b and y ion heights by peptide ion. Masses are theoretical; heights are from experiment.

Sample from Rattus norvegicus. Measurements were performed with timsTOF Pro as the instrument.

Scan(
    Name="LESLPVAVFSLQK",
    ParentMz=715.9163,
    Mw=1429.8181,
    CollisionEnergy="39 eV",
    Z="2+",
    peaks={243.134: (385, "b2"), 330.166: (406, "b3"), 475.287: (999, "y4"), 622.356: (390, "y5"), 721.424: (255, "y6"), 792.461: (104, "y7"), 891.530: (47, "y8"), 988.583: (463, "y9"), 1101.667: (156, "y10"), 1188.699: (104, "y11")}
)

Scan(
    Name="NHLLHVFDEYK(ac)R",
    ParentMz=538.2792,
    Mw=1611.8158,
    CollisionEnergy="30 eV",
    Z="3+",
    peaks={252.109: (344, "b2"), 308.172: (449, "b5 2+"), 345.224: (452, "y2"), 357.706: (793, "b6 2+"), 365.193: (90, "b3"), 431.240: (387, "b7 2+"), 478.277: (268, "b4"), 488.754: (362, "b8 2+"), 499.751: (264, "y7 2+"), 508.288: (340, "y3"), 553.275: (232, "b9 2+"), 568.280: (800, "y8 2+"), 615.336: (662, "b5"), 624.822: (300, "y9 2+"), 634.807: (228, "b10 2+"), 637.330: (293, "y4"), 681.364: (304, "y10 2+"), 714.405: (253, "b6"), 749.894: (369, "y11 2+"), 752.357: (677, "y5"), 899.426: (999, "y6"), 998.494: (235, "y7"), 1135.553: (203, "y8")}
)

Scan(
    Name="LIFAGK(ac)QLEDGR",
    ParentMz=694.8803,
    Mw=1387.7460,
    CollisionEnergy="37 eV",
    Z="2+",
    peaks={227.175: (396, "b2"), 232.140: (609, "y2"), 347.167: (195, "y3"), 374.244: (477, "b3"), 445.281: (333, "b4"), 476.210: (247, "y4"), 502.302: (672, "b5"), 589.294: (850, "y5"), 672.408: (431, "b6"), 717.353: (488, "y6"), 800.466: (321, "b7"), 887.458: (413, "y7"), 944.480: (718, "y8"), 1015.517: (999, "y9"), 1162.585: (373, "y10"), 1275.669: (368, "y11")}
)

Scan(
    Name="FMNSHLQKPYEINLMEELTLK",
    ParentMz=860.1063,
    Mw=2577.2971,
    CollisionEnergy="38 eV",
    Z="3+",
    peaks={260.197: (553, "y2"), 279.116: (462, "b2"), 361.245: (380, "y3"), 493.747: (388, "b8 2+"), 542.274: (685, "b9 2+"), 602.336: (553, "y10 2+"), 603.371: (355, "y5"), 617.250: (438, "b5"), 623.805: (949, "b10 2+"), 666.858: (999, "y11 2+"), 688.327: (471, "b11 2+"), 730.334: (512, "b6"), 732.414: (809, "y6"), 744.869: (462, "b12 2+"), 796.916: (429, "y13 2+"), 801.890: (462, "b13 2+"), 858.393: (520, "b7"), 858.432: (223, "b14 2+"), 860.963: (454, "y14 2+"), 863.454: (74, "y7"), 924.992: (553, "y15 2+"), 976.538: (297, "y8"), 981.534: (768, "y16 2+"), 986.488: (190, "b8"), 988.474: (503, "b16 2+"), 1050.064: (570, "y17 2+"), 1090.581: (850, "y9"), 1093.580: (314, "y18 2+"), 1109.537: (413, "b18 2+"), 1150.601: (438, "y19 2+"), 1203.665: (248, "y10"), 1216.603: (413, "b20 2+")}
)

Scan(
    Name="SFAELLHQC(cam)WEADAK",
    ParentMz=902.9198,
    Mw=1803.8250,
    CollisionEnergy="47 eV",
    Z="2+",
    peaks={306.145: (313, "b3"), 404.214: (950, "y4"), 435.187: (970, "b4"), 533.257: (284, "y5"), 548.271: (88, "b5"), 661.356: (617, "b6"), 719.336: (999, "y6"), 798.414: (548, "b7"), 879.367: (823, "y7"), 926.473: (176, "b8"), 1007.425: (88, "y8"), 1086.504: (313, "b9"), 1144.484: (343, "y9"), 1257.568: (568, "y10"), 1272.583: (225, "b10"), 1401.626: (460, "b11")}
)

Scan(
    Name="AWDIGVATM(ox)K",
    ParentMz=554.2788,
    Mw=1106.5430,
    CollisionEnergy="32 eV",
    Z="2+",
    peaks={258.124: (548, "b2"), 373.151: (777, "b3"), 466.233: (555, "y4"), 565.301: (496, "y5"), 622.323: (999, "y6"), 735.407: (644, "y7"), 850.434: (784, "y8"), 1036.513: (281, "y9")}
)